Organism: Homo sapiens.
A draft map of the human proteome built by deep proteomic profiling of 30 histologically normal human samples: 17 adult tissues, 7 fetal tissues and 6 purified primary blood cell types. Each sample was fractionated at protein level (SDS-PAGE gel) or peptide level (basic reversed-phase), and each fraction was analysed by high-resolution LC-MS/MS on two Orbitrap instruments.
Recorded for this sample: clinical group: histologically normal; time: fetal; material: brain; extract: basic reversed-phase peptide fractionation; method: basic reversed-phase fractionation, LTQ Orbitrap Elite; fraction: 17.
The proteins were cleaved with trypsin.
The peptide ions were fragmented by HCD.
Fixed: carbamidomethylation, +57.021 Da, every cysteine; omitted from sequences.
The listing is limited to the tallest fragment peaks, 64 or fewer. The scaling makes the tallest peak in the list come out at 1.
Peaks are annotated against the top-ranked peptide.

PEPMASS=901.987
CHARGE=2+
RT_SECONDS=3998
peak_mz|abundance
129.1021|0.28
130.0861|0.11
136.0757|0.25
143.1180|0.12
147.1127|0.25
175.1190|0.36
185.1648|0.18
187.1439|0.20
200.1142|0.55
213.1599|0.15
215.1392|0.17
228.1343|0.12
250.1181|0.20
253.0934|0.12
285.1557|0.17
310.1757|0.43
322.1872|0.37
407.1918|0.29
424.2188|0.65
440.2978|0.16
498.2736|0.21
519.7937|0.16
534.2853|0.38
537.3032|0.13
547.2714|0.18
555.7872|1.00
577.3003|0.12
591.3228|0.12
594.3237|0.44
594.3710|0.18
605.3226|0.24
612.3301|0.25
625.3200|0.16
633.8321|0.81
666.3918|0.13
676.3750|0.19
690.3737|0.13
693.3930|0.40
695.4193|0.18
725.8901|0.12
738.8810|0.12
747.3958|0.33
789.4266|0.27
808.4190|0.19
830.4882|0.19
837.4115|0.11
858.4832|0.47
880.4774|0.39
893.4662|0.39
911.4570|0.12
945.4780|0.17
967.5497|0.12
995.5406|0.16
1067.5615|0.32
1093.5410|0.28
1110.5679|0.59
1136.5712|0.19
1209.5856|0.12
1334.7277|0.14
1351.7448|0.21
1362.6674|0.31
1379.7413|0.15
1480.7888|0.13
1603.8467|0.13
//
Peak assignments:
- 147.1127: y1
- 310.1757: y2
- 424.2188: y3
- 537.3032: y4
- 594.3237: y5
- 693.3930: y6
- 808.4190: y7
- 945.4780: y8
- 1209.5856: y10
- 1603.8467: y14
- 200.1142: b1
- 594.3710: b5
- 695.4193: b6
- 858.4832: b7
- 995.5406: b8
- 498.2736: b8^2+
- 1110.5679: b9
- 555.7872: b9^2+
- 605.3226: b10^2+
- 633.8321: b11^2+
- 1379.7413: b12
- 690.3737: b12^2+
- 747.3958: b13^2+
- 129.1021: y1-H2O
- 130.0861: y1-NH3
- 407.1918: y3-NH3
- 577.3003: y5-NH3
- 1093.5410: b9-NH3
- 547.2714: b9-NH3^2+
- 625.3200: b11-NH3^2+
- 738.8810: b13-NH3^2+
- 830.4882: a7
- 967.5497: a8
- 1351.7448: a12
- 893.4662: prec-NH3^2+
- 187.1439: internal LT-CO
- 215.1392: internal LT
- 228.1343: internal LN
- 253.0934: internal HD
- 285.1557: internal GLN
- 136.0757: Imm-Y
Candidates, best first:
#1 (carb)-RPAILTYHDVGLNYK	99%
Mods: carbamylation on the N-terminus | Share of listed intensity explained: 70% | Bond coverage: 11 of 14